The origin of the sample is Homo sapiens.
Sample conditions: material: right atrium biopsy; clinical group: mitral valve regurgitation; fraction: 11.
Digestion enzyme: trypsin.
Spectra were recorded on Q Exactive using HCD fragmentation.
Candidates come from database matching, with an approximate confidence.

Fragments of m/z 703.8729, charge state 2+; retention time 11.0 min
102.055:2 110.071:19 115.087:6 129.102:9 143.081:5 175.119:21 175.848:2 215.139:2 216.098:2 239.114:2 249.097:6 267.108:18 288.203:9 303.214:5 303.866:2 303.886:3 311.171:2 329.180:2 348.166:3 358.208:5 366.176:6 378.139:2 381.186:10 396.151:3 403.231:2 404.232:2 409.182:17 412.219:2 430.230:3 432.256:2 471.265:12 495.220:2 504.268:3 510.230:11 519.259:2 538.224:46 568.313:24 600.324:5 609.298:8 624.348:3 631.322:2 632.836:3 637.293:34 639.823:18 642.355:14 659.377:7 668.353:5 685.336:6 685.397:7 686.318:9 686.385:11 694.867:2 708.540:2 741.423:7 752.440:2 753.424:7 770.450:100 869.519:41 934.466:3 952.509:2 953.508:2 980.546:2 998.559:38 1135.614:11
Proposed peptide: AAEHEVPLQERK
Probability correct: 0.99
Mods: none
Elemental formula: C60H99N19O20
Calculated monoisotopic mass: 1405.7314 Da
Backbone bonds with an ion: 8 of 11
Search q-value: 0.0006
Protein: RAB11-binding protein RELCH (RELCH, Q9P260)
Taxon: Homo sapiens
Observed mass: 1405.731 Da
Order not shown by the fragments: P7-Q9, R11-K12
Explained peaks: y2 = 303.21, y3 = 432.26, y6 = 770.45, y7 = 869.52, y8 = 998.56, y9 = 1135.61, y9²⁺ = 568.31, y10²⁺ = 632.84, y11²⁺ = 668.35, b2 = 143.08, b4 = 409.18, b5 = 538.22, b6 = 637.29, y1-H2O = 129.10, y6-H2O = 752.44, y6-NH3 = 753.42, y8-H2O = 980.55, a2 = 115.09, a4 = 381.19, a5 = 510.23, a6 = 609.30, prec-H2O²⁺ = 694.87, int. EH-CO = 239.11, int. EH-H2O = 249.10, int. EH = 267.11, int. HEV-H2O = 348.17, int. HEV = 366.18, int. EHE-H2O = 378.14, int. EHE = 396.15, int. EHEV = 495.22, int. PLQER = 624.35, imm E = 102.06, imm H = 110.07